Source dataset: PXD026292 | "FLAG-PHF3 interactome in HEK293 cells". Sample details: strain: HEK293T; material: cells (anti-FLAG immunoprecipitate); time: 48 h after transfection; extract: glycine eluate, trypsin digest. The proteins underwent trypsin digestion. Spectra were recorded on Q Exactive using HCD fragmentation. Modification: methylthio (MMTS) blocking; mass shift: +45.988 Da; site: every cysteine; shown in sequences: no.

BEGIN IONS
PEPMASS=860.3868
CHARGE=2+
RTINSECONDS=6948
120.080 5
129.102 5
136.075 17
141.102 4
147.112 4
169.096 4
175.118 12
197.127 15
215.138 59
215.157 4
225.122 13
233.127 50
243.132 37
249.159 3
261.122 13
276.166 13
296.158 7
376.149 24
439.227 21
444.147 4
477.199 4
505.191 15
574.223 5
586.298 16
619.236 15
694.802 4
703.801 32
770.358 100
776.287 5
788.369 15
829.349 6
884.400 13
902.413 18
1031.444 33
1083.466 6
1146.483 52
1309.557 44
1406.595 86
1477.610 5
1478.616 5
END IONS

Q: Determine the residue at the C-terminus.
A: Arginine [R].

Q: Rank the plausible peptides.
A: ELAPYDENW[Oxidation]FYTR
Estimated confidence: 90%

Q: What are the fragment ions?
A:
175.118 y1
276.166 y2
439.227 y3
586.298 y4
788.369 y5
902.413 y6
1031.444 y7
1146.483 y8
1309.557 y9
1406.595 y10
703.801 y10^2
243.132 b2
770.358 y5-18
884.400 y6-18
694.802 y10-18^2
225.122 b2-18
296.158 b3-18
215.138 a2
141.102 internal AP-28
169.096 internal AP
233.127 internal PY-28
261.122 internal PY
376.149 internal PYD
505.191 internal PYDE
619.236 internal PYDEN
120.080 Imm-F
136.075 Imm-Y

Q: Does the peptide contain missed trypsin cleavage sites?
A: Count: 0.

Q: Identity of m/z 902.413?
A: The ion at m/z 902.413 is y6, corresponding to the last 6 residues (NWFYTR), charge 1+.

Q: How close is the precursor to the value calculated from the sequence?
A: Referenced to the computed m/z of 860.3861, the error is +0.8 ppm.

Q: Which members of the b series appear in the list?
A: b2.